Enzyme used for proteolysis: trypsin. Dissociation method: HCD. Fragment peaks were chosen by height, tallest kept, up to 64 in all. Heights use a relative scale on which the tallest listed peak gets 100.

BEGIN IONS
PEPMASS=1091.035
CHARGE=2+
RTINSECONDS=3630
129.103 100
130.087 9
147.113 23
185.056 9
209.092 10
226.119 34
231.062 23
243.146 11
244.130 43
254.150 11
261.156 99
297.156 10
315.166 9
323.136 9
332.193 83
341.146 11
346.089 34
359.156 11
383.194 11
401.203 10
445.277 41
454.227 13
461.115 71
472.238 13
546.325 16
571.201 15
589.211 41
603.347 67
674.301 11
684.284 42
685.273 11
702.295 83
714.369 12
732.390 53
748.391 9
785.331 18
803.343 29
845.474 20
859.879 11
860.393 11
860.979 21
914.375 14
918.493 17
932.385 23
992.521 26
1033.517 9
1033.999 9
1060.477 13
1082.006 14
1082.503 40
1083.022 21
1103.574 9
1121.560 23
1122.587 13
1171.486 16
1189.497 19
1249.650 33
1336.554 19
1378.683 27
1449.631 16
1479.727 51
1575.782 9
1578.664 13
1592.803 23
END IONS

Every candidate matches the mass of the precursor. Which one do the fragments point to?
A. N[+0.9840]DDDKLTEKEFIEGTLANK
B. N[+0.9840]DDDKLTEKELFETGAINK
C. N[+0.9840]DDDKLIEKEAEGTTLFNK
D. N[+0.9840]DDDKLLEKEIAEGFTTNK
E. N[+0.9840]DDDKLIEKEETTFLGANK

A. b and y ions that find a matching peak: 19 for A, 17 for B, 10 for C, 10 for D and 11 for E.

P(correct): 99%
Interpreted peaks: {"y1-H2O": 129.103, "y1-NH3": 130.087, "y1": 147.113, "b2": 231.062, "y2-H2O": 243.146, "y2-NH3": 244.130, "y2": 261.156, "y3-NH3": 315.166, "y3": 332.193, "b3": 346.089, "int(DDK)": 359.156, "int(IEGT)": 401.203, "y4": 445.277, "b4": 461.115, "int(DDKL)": 472.238, "y5": 546.325, "b5-H2O": 571.201, "b5": 589.211, "y6": 603.347, "a6": 674.301, "b6-H2O": 684.284, "b6-NH3": 685.273, "b6": 702.295, "y7": 732.390, "b7-H2O": 785.331, "b7": 803.343, "y8": 845.474, "y15++": 860.979, "b8-H2O": 914.375, "y16++": 918.493, "b8": 932.385, "y18++": 1033.517, "b9": 1060.477, "y10-H2O": 1103.574}